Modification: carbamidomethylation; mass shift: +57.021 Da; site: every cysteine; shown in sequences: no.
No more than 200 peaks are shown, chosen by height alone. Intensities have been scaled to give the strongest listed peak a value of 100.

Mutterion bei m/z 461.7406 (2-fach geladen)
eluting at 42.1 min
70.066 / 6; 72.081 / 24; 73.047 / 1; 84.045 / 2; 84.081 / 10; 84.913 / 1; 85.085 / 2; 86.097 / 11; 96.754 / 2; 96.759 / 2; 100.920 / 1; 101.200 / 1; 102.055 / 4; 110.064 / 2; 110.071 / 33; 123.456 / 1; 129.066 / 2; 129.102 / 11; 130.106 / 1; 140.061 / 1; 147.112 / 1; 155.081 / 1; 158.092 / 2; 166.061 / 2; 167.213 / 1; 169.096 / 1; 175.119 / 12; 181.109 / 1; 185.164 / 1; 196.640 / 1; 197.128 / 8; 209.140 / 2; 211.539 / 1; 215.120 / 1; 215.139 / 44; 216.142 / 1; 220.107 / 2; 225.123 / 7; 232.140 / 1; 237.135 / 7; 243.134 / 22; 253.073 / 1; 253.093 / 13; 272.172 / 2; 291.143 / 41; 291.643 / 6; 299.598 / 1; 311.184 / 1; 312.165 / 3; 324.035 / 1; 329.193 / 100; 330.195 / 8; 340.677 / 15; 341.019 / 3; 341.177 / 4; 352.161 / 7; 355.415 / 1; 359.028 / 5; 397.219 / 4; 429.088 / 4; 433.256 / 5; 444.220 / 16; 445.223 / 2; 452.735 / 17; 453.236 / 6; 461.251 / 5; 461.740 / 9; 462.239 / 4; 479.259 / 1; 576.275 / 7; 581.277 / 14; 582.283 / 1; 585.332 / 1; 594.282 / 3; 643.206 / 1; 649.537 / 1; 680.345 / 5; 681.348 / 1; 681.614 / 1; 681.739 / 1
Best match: EIVHDPGR (prob. 0.99)
Calculated monoisotopic mass: 921.4668 Da
Matched intensity: 84%
Cleavages seen: 7 of 7
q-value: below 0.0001
Peak assignments: 175.12: y(1), 232.14: y(2), 329.19: y(3), 444.22: y(4), 581.28: y(5), 291.14: y(5)(2+), 680.35: y(6), 340.68: y(6)(2+), 397.22: y(7)(2+), 243.13: b(2), 479.26: b(4), 594.28: b(5), 158.09: y(1)-NH3, 311.18: y(3)-H2O, 312.17: y(3)-NH3, 225.12: b(2)-H2O, 576.28: b(5)-H2O, 102.06: a(1), 215.14: a(2), 452.74: prec-H2O(2+), 461.74: prec(2+), 155.08: internal PG, 209.14: internal VH-CO, 237.14: internal VH, 253.09: internal HD, 352.16: internal VHD, 70.07: imm. P, 72.08: imm. V, 84.05: imm. E-H2O, 86.10: imm. L/I, 110.07: imm. H, 216.14: a(2)+i, 291.64: y(5)(2+)+i, 330.20: y(3)+i, 341.18: y(6)(2+)+i, 445.22: y(4)+i, 453.24: prec-H2O(2+)+i, 462.24: prec(2+)+i, 582.28: y(5)+i, 681.35: y(6)+i

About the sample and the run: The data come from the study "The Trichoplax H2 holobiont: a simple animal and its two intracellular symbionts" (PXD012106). Species: Trichoplax sp. H2. The sample: material: whole animals. Digestion: trypsin. Mass spectrometer Q Exactive, fragmentation HCD.